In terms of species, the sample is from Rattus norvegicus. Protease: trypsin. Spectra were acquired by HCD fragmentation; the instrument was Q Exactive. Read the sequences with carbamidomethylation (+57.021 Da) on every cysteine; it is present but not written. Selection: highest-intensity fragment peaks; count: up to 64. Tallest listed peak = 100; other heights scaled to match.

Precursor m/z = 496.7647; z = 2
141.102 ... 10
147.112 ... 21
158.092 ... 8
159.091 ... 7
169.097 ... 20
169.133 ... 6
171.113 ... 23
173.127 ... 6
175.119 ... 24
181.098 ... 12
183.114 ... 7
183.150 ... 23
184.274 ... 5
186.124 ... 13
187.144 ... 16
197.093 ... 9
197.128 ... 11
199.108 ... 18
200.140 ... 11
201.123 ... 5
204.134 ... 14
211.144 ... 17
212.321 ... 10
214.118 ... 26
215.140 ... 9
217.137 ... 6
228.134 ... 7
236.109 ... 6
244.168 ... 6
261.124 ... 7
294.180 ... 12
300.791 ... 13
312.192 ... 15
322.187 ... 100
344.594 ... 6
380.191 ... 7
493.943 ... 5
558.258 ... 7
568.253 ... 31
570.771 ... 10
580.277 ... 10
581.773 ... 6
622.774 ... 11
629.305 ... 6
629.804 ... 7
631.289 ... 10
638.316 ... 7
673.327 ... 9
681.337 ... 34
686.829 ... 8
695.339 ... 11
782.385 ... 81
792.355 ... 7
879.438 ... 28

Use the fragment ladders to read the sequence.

Precursor record: m/z 496.7647 | charge 2+ | neutral mass 991.515 Da.

y ladder from the C-terminus, baseline water + proton = 19.018:
y1 175.119: +156.101 = R
y2 322.187: +147.068 = F
y4 568.253: +246.066 = possibly D + M
y5 681.337: +113.084 = L/I
y6 782.385: +101.048 = T
y7 879.438: +97.053 = P
Interval from the last y ion to the full peptide (MH+): 113.08 = L/I

Series: b; read from: N-terminus; start: a proton (1.007):
b2 211.144: +210.137 = possibly L/I + P
b3 312.192: +101.048 = T

These steps get as far as LPTL<gap 246.066>FR, leaving the gaps open. Read L as L or I.

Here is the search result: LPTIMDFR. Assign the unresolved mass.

MD weighs 246.067, for the gap of 246.066.
Total: 991.516 Da calculated, 991.515 Da from the precursor.

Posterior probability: 99%
Annotated peaks: y(1)-NH3 158.092, internal PT-CO 171.113, y(1) 175.119, internal PT-H2O 181.098, a(2) 183.150, internal TI-CO 187.144, internal TI-H2O 197.128, internal PT 199.108, b(2) 211.144, internal TI 215.140, b(3)-H2O 294.180, b(3) 312.192, y(2) 322.187, internal PTIMD 558.258, y(4) 568.253, y(5) 681.337, y(6) 782.385, y(7) 879.438